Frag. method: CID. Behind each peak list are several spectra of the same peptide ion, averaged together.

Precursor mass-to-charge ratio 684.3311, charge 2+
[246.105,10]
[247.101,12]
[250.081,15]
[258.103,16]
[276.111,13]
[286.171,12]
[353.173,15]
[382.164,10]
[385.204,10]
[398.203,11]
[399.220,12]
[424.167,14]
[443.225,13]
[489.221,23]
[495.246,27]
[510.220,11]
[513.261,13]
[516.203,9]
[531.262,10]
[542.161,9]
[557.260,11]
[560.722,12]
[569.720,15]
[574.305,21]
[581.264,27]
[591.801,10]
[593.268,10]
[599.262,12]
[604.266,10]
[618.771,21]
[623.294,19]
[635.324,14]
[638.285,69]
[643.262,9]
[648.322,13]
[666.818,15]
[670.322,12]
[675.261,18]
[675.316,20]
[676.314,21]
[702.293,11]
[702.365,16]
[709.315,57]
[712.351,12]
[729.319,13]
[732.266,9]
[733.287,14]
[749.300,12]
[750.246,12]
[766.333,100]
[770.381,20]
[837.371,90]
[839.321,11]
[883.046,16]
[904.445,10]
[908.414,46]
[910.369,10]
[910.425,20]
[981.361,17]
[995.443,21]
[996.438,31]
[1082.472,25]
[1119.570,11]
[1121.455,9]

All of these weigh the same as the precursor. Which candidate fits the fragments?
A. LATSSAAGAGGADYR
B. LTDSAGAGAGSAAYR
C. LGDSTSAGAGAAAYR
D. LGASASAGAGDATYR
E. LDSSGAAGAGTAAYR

Answer: A

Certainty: very strong, 99%
Marked peaks: 766.333: y8+, 837.371: y9+, 638.285: y6+, 709.315: y7+, 908.414: y10+, 581.264: y5+, 1082.472: y12+, 489.221: y11-H2O++, 995.443: y11+, 618.771: y14-H2O++, 675.316: precursor-H2O++, 258.103: int TSS-H2O, 276.111: int TSS, 513.261: b6-H2O+, 712.351: b9-H2O+, 286.171: b3+, 749.300: y8-NH3+, 246.105: int SSA, 531.262: b6+